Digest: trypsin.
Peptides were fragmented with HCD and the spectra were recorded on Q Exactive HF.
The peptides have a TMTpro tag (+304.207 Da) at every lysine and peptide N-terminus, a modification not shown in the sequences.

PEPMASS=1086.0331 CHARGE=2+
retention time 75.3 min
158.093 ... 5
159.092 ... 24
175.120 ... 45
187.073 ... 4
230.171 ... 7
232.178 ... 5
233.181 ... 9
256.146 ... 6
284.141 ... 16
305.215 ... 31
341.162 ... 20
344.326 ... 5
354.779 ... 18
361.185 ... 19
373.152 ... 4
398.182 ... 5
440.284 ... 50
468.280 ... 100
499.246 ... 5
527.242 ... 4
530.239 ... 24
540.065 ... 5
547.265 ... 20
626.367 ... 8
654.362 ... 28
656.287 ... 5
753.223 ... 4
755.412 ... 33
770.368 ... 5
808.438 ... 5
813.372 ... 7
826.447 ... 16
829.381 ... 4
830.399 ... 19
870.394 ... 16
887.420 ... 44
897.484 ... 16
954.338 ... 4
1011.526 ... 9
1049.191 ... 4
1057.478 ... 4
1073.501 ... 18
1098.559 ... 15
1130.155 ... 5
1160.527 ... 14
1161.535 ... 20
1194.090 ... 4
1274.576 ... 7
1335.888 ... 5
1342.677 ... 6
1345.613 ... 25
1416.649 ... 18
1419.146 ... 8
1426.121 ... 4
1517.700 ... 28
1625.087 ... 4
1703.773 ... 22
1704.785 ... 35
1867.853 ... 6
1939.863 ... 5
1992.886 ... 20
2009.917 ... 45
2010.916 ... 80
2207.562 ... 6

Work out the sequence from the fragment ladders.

Neutral mass 2170.052 Da (precursor m/z 1086.0331, 2+).

Here is the y series, read from the C-terminus and starting from water plus a proton (19.018):
y1 175.120: +156.102 = R
y? 361.185: +186.065 = a gap (could be W, or A + D, or E + G, in either order)
y? 547.265: +186.080 = W
y? 830.399: +283.134 = a gap (could be P + W, in either order)
y? 887.420: +57.021 = G
y? 1073.501: +186.081 = W
y? 1160.527: +87.026 = S
y? 1274.576: +114.049 = N
y? 1345.613: +71.037 = A
y? 1416.649: +71.036 = A
y? 1517.700: +101.051 = T
y? 1703.773: +186.073 = W
Delta (MH+ - last y): 467.29 = Y with the terminal +304.21

b ladder (N-terminus first), start = proton (1.007):
b1 468.280: +467.273 = Y with the terminal +304.21
b2 654.362: +186.082 = W
b3 755.412: +101.050 = T
b4 826.447: +71.035 = A
b5 897.484: +71.037 = A
b6 1011.526: +114.042 = N
b7 1098.559: +87.033 = S

These singly charged ions give only part of the sequence: YWTAANSWG[283.134 Da]W[186.065 Da]R.

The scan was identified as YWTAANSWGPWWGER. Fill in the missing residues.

Gap 283.134 -> PW (283.132)
Gap 186.065 -> GE (186.064)
The peptide's calculated mass is 2170.035 Da.

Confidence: high, 99%
Interpreted peaks:
y1	175.120
y3	361.185
y4	547.265
y6	830.399
y7	887.420
y8	1073.501
y9	1160.527
y10	1274.576
y11	1345.613
y12	1416.649
y13	1517.700
y14	1703.773
b1	468.280
b2	654.362
b3	755.412
b4	826.447
b5	897.484
b6	1011.526
b7	1098.559
y1-NH3	158.093
y4-NH3	530.239
y6-NH3	813.372
y7-NH3	870.394
b4-H2O	808.438
a1	440.284
a2	626.367
internal GE	187.073
internal PW-CO	256.146
internal PW	284.141
internal WGP	341.162
internal WGE	373.152
internal WGPW	527.242
internal PWWGE	656.287
immonium W	159.092
tag ion	305.215
y9 isotope	1161.535
y14 isotope	1704.785